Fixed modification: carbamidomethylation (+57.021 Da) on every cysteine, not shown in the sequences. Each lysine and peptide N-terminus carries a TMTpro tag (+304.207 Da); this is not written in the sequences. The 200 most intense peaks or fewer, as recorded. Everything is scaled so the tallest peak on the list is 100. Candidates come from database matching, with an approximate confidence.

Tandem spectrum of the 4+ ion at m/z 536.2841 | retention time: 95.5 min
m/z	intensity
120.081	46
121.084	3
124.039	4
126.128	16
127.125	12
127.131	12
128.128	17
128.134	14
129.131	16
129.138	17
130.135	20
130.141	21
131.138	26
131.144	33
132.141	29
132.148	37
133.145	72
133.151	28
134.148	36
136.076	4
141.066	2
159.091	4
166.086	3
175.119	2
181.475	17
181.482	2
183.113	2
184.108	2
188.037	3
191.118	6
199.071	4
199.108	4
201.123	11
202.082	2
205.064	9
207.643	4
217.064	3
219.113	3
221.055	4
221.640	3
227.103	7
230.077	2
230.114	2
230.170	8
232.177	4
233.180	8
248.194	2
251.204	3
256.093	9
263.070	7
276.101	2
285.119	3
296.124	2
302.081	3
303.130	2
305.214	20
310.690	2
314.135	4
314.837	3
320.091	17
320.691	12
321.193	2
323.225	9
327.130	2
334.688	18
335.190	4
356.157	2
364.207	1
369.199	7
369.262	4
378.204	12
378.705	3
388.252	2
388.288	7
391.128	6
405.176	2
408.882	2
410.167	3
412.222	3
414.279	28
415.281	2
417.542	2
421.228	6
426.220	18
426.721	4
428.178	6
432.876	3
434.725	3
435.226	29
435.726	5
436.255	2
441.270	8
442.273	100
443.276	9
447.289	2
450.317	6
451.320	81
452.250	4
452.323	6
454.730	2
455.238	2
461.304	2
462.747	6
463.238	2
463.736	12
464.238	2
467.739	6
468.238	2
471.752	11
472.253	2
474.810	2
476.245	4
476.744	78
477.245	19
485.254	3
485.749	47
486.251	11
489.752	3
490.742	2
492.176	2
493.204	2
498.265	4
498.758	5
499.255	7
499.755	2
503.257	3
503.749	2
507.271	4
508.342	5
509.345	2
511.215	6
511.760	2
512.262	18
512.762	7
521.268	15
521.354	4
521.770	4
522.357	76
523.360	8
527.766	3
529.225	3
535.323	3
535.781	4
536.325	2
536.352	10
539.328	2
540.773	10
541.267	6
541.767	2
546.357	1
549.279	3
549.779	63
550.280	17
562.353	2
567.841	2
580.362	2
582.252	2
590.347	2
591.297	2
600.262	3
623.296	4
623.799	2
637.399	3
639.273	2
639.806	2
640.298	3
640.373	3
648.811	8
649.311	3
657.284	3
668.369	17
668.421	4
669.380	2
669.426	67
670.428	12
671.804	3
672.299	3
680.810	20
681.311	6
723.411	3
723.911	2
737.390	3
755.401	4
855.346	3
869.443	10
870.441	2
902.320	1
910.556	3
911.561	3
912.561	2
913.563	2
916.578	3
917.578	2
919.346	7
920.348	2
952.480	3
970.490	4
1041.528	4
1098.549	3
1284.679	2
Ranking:
- HPESNTAGM[Oxidation]DIFAK (prob. 0.99)
Modified residues: oxidation on M9
Molecular formula: C81[13C]14H150N20[15N]4O29S
Mass error: +0.0 ppm
Share of listed intensity explained: 78%
Measured neutral mass: 2141.107 Da
Order not fixed by the main ion series: none
Marked peaks: 120.081 (immonium F), 121.084 (immonium F 13C), 126.128 (reporter ion), 127.125 (reporter ion), 127.131 (reporter ion), 128.128 (reporter ion), 128.134 (reporter ion), 129.131 (reporter ion), 129.138 (reporter ion), 130.135 (reporter ion), 130.141 (reporter ion), 131.138 (reporter ion), 131.144 (reporter ion), 132.141 (reporter ion), 132.148 (reporter ion), 133.145 (reporter ion), 133.151 (reporter ion), 134.148 (reporter ion), 191.118 (int(FA-CO)), 199.108 (int(PE-CO)), 202.082 (int(SN)), 205.064 (int(GM[Oxidation])), 219.113 (int(FA)), 221.640 (b1^2), 227.103 (int(PE)), 230.114 (int(TAG)), 263.070 (int(M[Oxidation]D)), 276.101 (int(AGM[Oxidation])), 285.119 (int(SNT-H2O)), 296.124 (int(PES-H2O)), 303.130 (int(SNT)), 305.214 (intact tag), 314.135 (int(PES)), 320.091 (int(GM[Oxidation]D)), 334.688 (b3^2), 335.190 (b3^2 13C), 369.199 (b4-H2O^2), 378.204 (b4^2), 378.705 (b4^2 13C), 391.128 (int(AGM[Oxidation]D)), 414.279 (a1), 415.281 (a1 13C), 426.220 (b5-H2O^2), 426.721 (b5-H2O^2 13C), 428.178 (int(PESN)), 435.226 (b5^2), 435.726 (b5^2 13C), 442.273 (b1), 443.276 (b1 13C), 451.320 (y1), 452.323 (y1 13C), 476.744 (b6-H2O^2), 477.245 (b6-H2O^2 13C), 485.749 (b6^2), 486.251 (b6^2 13C), 512.262 (b7-H2O^2), 512.762 (b7-H2O^2 13C), 521.268 (b7^2), 521.770 (b7^2 13C), 522.357 (y2), 523.360 (y2 13C), 529.225 (int(PESNT)), 539.328 (b2), 540.773 (b8-H2O^2), 541.267 (b8-NH3^2), 541.767 (b8-NH3^2 13C), 549.779 (b8^2), 550.280 (b8^2 13C), 600.262 (int(PESNTA)), 623.296 (b9^2), 623.799 (b9^2 13C), 640.373 (a3), 668.369 (b3), 669.426 (y3), 670.428 (y3 13C), 671.804 (b10-H2O^2), 672.299 (b10-NH3^2), 680.810 (b10^2), 681.311 (b10^2 13C), 737.390 (b4-H2O), 755.401 (b4), 869.443 (b5), 870.441 (b5 13C), 952.480 (b6-H2O), 970.490 (b6), 1041.528 (b7), 1098.549 (b8)

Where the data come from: The study's record names Homo sapiens and Mus musculus. Digestion protease: trypsin. Measured on Orbitrap Eclipse (HCD).